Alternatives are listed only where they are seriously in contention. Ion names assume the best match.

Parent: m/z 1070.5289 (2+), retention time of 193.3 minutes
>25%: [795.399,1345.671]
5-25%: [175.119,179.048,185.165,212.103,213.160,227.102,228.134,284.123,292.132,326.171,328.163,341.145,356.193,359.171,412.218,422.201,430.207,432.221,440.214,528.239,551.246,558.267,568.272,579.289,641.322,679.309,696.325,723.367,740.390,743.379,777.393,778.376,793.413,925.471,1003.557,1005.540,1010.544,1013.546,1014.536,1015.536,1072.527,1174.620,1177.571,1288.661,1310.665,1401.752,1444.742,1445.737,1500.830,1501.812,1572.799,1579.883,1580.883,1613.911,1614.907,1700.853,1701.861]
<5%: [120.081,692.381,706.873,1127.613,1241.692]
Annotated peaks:
mz,ion
120.081,imm. F
179.048,y1
212.103,b3
227.102,int. PE
228.134,int. VQ
284.123,int. GPE
292.132,y2
326.171,int. PEV
341.145,b4
356.193,int. VQQ
412.218,a5
422.201,b5-H2O
440.214,b5
551.246,b6-NH3
568.272,b6
679.309,b7-NH3
696.325,b7
777.393,b8-H2O
778.376,b8-NH3
795.399,b8
1177.571,y9
1345.671,y11
1444.742,y12
1445.737,y12 13C
1572.799,y13
1700.853,y14
1701.861,b16
Peptide call: GGPEVQQVPAGERPLWFIC(+57.02) 0.90
PTMs: carbamidomethylation on C19; Mass error: -6.5 ppm; Matched intensity: 54%; Bonds covered: 10 of 18; Source protein: Fatty acid synthase (FASN, P49327)

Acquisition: Source species: Homo sapiens. Sample conditions: material: FFPE prostate tissue; method: super-SILAC spike-in, SAX fractionation, Q Exactive. The experiment used HCD for fragmentation.